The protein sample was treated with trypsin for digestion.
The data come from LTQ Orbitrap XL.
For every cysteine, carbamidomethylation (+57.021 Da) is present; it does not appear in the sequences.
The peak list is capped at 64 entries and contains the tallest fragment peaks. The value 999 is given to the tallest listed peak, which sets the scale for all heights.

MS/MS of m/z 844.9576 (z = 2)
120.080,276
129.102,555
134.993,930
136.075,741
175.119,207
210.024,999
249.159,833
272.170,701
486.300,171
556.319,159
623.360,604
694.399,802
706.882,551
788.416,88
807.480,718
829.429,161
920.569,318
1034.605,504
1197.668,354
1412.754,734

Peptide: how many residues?
A total of 15 residues.

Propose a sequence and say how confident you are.
LYGGTYNLLAHTLPR
Confidence: 0.99
Other candidates: none found

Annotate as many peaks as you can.
175.119 is y1 | 272.170 is y2 | 486.300 is y4 | 623.360 is y5 | 694.399 is y6 | 807.480 is y7 | 920.569 is y8 | 1034.605 is y9 | 1197.668 is y10 | 1412.754 is y13 | 706.882 is y13²⁺ | 788.416 is y14²⁺ | 249.159 is a2 | 136.075 is immonium Y